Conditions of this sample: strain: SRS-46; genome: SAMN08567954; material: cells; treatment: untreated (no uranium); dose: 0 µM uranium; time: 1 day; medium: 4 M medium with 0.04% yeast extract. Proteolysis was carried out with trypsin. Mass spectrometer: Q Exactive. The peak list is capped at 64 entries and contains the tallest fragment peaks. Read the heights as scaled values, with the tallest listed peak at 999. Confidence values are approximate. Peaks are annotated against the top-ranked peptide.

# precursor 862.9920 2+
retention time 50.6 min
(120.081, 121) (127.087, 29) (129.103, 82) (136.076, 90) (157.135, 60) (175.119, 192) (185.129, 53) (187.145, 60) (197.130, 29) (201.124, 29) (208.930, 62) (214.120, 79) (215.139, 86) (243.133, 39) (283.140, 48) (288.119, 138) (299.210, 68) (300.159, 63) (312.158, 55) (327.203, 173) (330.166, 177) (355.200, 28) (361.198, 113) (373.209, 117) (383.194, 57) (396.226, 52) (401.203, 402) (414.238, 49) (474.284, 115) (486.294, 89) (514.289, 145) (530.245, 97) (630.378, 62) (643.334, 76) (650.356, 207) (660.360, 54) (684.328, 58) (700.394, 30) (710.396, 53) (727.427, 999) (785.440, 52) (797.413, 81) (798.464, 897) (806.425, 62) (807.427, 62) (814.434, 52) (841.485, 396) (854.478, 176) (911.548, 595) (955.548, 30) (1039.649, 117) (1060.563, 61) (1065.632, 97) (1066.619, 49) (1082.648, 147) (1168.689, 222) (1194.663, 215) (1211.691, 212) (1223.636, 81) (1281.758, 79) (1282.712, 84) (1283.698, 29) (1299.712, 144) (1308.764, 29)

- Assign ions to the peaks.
  y1 +R 175.119, y2 +W 361.198, y3 +I 474.284, y5 +GV 630.378, y6 +P 727.427, y7 +A 798.464, y8 +I 911.548, y9 +K[+43.0058] 1082.648, y10 +E 1211.691, b2 +LT 215.139, b3 +D 330.166, b4 +A 401.203, b5 +I 514.289, b6 +E 643.334, b7 +K[+43.0058] 814.434, y6-NH3 710.396, y9-NH3 1065.632, y10-NH3 1194.663, b2-H2O 197.130, b3-H2O 312.158, b4-H2O 383.194, b7-NH3 797.413, a2 187.145, a4 373.209, a5 486.294, prec-NH3(2+) 854.478, int(AI-CO) 157.135, int(AI) 185.129, int(IE) 243.133, int(TDA) 288.119, int(DAI) 300.159, int(IEK[+43.0058]-H2O) 396.226, int(IEK[+43.0058]) 414.238

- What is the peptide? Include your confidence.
  1) LTDAIEK[+43.0058]IAPGVIWR	0.90

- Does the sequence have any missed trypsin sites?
  There are none.

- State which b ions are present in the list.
  b2, b3, b4, b5, b6 and b7.

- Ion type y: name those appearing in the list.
  y1, y2, y3, y5, y6, y7, y8, y9 and y10.

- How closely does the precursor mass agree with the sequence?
  theoretical_mz=862.9883; error=+4.3 ppm.